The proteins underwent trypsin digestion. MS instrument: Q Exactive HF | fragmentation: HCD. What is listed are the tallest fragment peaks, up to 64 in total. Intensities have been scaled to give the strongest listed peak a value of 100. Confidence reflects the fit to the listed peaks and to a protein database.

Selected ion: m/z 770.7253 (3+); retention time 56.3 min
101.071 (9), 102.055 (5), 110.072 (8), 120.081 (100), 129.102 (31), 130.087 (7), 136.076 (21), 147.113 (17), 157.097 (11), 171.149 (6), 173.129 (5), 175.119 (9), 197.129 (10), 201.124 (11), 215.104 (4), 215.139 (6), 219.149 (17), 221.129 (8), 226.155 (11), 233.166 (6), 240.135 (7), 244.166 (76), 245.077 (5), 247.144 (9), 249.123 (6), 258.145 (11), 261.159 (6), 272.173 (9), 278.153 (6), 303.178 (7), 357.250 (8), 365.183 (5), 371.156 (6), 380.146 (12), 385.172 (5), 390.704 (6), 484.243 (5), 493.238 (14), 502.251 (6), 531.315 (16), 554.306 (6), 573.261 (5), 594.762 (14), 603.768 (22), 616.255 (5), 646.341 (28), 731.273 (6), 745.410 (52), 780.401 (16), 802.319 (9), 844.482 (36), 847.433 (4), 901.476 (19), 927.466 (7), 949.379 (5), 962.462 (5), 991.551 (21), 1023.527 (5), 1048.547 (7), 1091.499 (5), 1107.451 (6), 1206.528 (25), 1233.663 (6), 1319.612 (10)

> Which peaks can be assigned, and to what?
101.071: imm. Q; 102.055: imm. E; 120.081: imm. F; 129.102: a2; 130.087: y1-NH3; 147.113: y1; 157.097: b2; 173.129: internal-SL-CO; 201.124: internal-SL; 215.104: internal-VD; 219.149: internal-FV-CO; 221.129: internal-TF-CO; 226.155: y2-H2O; 233.166: internal-LF-CO; 240.135: b3-H2O; 244.166: y2; 245.077: internal-DE; 247.144: internal-FV; 249.123: internal-TF; 258.145: b3; 261.159: internal-LF; 357.250: y3; 531.315: y5; 594.762: b11-H2O++; 603.768: b11++; 646.341: y6; 745.410: y7; 844.482: y8; 847.433: b8; 962.462: b9; 991.551: y9; 1091.499: b10; 1206.528: b11; 1319.612: b12

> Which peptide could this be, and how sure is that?
VGTFADKQDEDLFVVDSSLPK, almost certain, 99%